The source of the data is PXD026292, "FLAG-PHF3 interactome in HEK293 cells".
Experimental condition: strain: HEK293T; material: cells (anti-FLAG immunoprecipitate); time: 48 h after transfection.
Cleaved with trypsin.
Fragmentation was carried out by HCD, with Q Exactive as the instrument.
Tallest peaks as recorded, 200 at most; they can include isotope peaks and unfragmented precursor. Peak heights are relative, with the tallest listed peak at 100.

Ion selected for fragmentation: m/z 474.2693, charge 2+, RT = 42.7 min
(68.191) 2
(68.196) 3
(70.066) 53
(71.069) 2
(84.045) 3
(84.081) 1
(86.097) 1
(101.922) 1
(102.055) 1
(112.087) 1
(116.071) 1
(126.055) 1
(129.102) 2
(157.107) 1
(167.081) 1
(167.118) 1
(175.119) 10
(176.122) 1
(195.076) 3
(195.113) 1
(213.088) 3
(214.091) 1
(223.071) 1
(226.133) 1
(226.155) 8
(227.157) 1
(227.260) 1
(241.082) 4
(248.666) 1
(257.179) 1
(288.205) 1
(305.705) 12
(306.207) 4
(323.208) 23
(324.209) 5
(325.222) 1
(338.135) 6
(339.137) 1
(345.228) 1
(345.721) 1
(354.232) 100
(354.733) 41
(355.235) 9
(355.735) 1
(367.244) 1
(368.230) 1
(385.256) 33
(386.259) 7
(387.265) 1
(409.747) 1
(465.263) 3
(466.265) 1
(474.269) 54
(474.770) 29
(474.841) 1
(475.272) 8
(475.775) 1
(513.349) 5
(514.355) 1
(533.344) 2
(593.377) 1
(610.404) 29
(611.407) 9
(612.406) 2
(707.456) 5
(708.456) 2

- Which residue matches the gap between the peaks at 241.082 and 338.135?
  A gap of 97.053 fits proline (P), residue mass 97.053.

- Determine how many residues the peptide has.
  Number of residues: 8.

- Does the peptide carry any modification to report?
  Yes, this peptide carries cyclisation to pyroglutamate on the N-terminus.

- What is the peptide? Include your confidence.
  #1 (-17.03)-QEPPKPLR (confidence 99%)

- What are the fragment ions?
  70.066 immonium P
71.069 immonium P isotope
84.045 a1
84.081 immonium K-NH3
86.097 immonium L/I
102.055 immonium E
112.087 immonium R-NH3
157.107 y1-H2O
167.118 int(PP-CO)
175.119 y1
176.122 y1 isotope
195.113 int(PP)
213.088 a2
214.091 a2 isotope
223.071 b2-H2O
226.155 int(PK)
227.157 int(PK) isotope
241.082 b2
248.666 y4-NH3++
257.179 y4++
288.205 y2
305.705 y5++
306.207 y5++ isotope
323.208 int(PPK)
324.209 int(PPK) isotope
338.135 b3
339.137 b3 isotope
345.721 y6-NH3++
354.232 y6++
354.733 y6++ isotope
355.235 y6++ 2nd isotope
355.735 y6++ 3rd isotope
367.244 y3-H2O
368.230 y3-NH3
385.256 y3
386.259 y3 isotope
387.265 y3 2nd isotope
409.747 y7-H2O++
465.263 precursor-H2O++
474.269 precursor++
474.770 precursor++ isotope
475.272 precursor++ 2nd isotope
475.775 precursor++ 3rd isotope
513.349 y4
514.355 y4 isotope
533.344 int(PPKPL)
593.377 y5-NH3
610.404 y5
611.407 y5 isotope
612.406 y5 2nd isotope
707.456 y6
708.456 y6 isotope

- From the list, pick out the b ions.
  b2 and b3.